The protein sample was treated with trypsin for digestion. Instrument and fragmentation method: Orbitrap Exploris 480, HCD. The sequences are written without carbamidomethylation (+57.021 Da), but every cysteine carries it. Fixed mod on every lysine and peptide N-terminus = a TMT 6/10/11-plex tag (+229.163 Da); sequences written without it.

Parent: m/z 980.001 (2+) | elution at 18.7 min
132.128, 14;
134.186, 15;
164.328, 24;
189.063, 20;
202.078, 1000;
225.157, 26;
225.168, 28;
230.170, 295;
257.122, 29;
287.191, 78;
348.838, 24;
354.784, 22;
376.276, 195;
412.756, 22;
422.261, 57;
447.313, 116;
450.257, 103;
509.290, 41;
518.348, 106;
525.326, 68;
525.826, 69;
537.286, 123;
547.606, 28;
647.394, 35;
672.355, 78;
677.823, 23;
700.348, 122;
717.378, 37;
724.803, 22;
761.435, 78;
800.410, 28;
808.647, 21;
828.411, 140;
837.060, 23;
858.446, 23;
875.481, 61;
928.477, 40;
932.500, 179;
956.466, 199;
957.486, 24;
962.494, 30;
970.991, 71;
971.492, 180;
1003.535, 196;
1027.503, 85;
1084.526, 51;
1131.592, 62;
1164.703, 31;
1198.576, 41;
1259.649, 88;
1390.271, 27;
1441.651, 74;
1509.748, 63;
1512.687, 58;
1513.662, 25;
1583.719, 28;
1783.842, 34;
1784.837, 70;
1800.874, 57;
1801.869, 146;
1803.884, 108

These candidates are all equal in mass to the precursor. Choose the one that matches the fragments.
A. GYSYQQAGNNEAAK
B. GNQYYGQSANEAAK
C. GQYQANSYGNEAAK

GYSYQQAGNNEAAK (A). Matched fragment ions of the b and y series: 23 for A, 10 for B and 10 for C.

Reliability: high, 99%
Assignments:
- 376.276: y1
- 447.313: y2
- 518.348: y3
- 647.394: y4
- 761.435: y5
- 875.481: y6
- 932.500: y7
- 1003.535: y8
- 1131.592: y9
- 1259.649: y10
- 1509.748: y12
- 287.191: b1
- 450.257: b2
- 537.286: b3
- 700.348: b4
- 828.411: b5
- 956.466: b6
- 1027.503: b7
- 1084.526: b8
- 1198.576: b9
- 1441.651: b11
- 1512.687: b12
- 1583.719: b13
- 858.446: y6-NH3
- 422.261: a2
- 509.290: a3
- 672.355: a4
- 800.410: a5
- 928.477: a6
- 970.991: p-H2O(2+)
- 971.492: p-NH3(2+)
- 257.122: int QQ
- 230.170: tag ion